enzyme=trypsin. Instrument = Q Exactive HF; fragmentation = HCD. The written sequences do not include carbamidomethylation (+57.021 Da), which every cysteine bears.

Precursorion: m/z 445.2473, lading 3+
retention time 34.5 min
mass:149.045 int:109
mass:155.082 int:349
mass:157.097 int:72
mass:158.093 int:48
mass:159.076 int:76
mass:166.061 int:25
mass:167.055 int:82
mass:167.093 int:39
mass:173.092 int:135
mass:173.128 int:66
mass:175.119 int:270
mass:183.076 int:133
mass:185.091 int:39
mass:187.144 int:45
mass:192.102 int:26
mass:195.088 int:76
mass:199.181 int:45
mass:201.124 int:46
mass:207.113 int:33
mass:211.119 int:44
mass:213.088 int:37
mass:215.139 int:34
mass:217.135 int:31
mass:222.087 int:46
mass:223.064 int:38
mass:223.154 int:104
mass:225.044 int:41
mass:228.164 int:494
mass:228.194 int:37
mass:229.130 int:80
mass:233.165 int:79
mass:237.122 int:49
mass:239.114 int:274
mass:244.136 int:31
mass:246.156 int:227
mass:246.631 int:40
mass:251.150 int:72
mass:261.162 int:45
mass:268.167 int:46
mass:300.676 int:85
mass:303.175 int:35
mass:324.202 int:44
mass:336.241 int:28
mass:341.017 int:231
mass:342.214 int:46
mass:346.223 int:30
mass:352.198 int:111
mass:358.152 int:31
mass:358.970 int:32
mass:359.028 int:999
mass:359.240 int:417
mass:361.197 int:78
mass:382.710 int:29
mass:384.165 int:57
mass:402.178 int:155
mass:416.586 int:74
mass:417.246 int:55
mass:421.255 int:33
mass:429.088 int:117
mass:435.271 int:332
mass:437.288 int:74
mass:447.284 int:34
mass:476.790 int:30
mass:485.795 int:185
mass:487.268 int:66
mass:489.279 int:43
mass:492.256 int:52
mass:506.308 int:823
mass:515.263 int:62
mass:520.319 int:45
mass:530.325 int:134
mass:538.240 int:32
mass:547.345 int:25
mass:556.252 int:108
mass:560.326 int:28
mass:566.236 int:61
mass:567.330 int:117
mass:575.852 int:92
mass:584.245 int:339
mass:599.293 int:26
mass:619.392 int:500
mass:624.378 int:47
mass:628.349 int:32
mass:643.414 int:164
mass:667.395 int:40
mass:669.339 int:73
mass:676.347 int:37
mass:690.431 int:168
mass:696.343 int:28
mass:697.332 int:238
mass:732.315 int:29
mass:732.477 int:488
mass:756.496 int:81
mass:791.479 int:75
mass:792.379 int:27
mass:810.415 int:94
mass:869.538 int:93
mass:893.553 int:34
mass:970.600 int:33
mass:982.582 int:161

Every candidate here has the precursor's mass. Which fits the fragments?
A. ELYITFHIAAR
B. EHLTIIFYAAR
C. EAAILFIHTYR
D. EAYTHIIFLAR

EAYTHIIFLAR, listed as D. Compare the matched b and y ions: 3 for A, 2 for B, 2 for C and 10 for D.

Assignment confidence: near certain
Interpreted peaks: y1-17 at 158.09; a2 at 173.09; y1 at 175.12; b2-18 at 183.08; int. TH-28 at 211.12; int. HI-28 at 223.15; y2-17 at 229.13; int. IF-28 at 233.17; int. TH at 239.11; y2 at 246.16; int. HI at 251.15; int. IF at 261.16; y3-17 at 342.21; int. THI at 352.20; y3 at 359.24; int. YTH-18 at 384.17; int. YTH at 402.18; y7^2+ at 435.27; y8-18^2+ at 476.79; y8^2+ at 485.80; y4-17 at 489.28; y4 at 506.31; int. YTHI at 515.26; y9^2+ at 567.33; b5-18 at 584.25; y5 at 619.39; b6-18 at 697.33; y6 at 732.48; b7-18 at 810.42; y7 at 869.54